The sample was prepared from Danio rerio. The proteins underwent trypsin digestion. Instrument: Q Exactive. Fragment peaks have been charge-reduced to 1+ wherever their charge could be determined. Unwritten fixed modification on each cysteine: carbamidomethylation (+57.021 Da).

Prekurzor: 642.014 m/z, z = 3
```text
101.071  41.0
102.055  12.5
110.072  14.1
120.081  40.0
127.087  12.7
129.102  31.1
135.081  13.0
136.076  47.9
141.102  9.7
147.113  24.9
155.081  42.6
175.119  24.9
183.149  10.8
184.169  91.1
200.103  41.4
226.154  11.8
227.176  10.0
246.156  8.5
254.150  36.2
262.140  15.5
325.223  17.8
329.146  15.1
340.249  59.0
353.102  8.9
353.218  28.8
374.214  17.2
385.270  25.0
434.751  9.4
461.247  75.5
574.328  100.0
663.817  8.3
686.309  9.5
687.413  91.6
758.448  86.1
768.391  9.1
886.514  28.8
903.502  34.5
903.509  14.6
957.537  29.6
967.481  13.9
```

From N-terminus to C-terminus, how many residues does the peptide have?
19 residues in total.

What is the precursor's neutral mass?
1923.020 Da, where the mass equals 3 times (m/z − 1.00728).

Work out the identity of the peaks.
y1 +R at 175.119; y2 +A at 246.156; y3 +Q at 374.214; y4 +S at 461.247; y5 +L at 574.328; y6 +I at 687.413; y7 +A at 758.448; y8 +Q at 886.514; y9 +A at 957.537; b2 +GP at 155.081; b3 +V at 254.150; b4 +V at 353.218; b8 at 768.391; b10 +AQ at 967.481; y8-H2O^2+ at 434.751; a2 at 127.087; a3 at 226.154; a4 at 325.223; internal AQ at 200.103; internal IL at 227.176; internal AQE at 329.146; imm(Q) at 101.071; imm(E) at 102.055

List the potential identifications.
GPVVSAQEAQAQAILSQAR
Match confidence: 99%
Close rivals: -

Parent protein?
Collagen, type XI, alpha 1a isoform X1 (col11a1a, A0A8M2BA28), residues 515 to 533.

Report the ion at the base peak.
m/z 574.328: y5, the last 5 residues (LSQAR), charge 1+.